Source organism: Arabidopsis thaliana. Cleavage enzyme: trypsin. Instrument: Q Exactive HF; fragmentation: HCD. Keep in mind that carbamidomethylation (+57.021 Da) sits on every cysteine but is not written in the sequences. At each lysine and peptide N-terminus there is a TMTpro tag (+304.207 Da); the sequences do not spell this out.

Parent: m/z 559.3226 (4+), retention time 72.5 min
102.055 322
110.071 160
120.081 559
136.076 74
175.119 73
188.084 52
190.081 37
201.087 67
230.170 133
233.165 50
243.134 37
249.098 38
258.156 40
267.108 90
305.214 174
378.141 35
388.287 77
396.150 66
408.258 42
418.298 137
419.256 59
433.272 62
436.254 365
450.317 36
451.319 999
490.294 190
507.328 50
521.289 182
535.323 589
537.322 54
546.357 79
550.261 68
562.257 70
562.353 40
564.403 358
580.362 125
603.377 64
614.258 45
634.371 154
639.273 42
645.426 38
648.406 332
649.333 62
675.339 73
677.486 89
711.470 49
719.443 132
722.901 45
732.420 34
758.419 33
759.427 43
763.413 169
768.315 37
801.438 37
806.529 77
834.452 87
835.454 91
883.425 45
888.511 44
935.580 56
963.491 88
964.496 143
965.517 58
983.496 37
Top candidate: MVLAASGIDHEELLK - 85%
Formula: C87[13C]14H170N20[15N]4O29S | Precursor error: -1.1 ppm | Backbone bonds with an ion: 10 of 14
Labelled peaks:
102.055 322 immonium E
110.071 160 immonium H
120.081 559 ?
136.076 74 ?
175.119 73 ?
188.084 52 ?
190.081 37 ?
201.087 67 ?
230.170 133 ?
233.165 50 ?
243.134 37 internal-EL
249.098 38 internal-HE-H2O
258.156 40 ?
267.108 90 internal-HE
305.214 174 whole tag
378.141 35 internal-HEE-H2O
388.287 77 ?
396.150 66 internal-HEE
408.258 42 a1
418.298 137 ?
419.256 59 ?
433.272 62 ?
436.254 365 b1
450.317 36 ?
451.319 999 y1
490.294 190 ?
507.328 50 a2
521.289 182 ?
535.323 589 b2
537.322 54 ?
546.357 79 ?
550.261 68 ?
562.257 70 ?
562.353 40 ?
564.403 358 y2
580.362 125 ?
603.377 64 ?
614.258 45 ?
634.371 154 ?
639.273 42 ?
645.426 38 ?
648.406 332 b3
649.333 62 ?
675.339 73 ?
677.486 89 y3
711.470 49 ?
719.443 132 b4
722.901 45 y10 2+
732.420 34 ?
758.419 33 y11 2+
759.427 43 ?
763.413 169 ?
768.315 37 ?
801.438 37 ?
806.529 77 y4
834.452 87 ?
835.454 91 ?
883.425 45 ?
888.511 44 ?
935.580 56 y5
963.491 88 ?
964.496 143 ?
965.517 58 ?
983.496 37 ?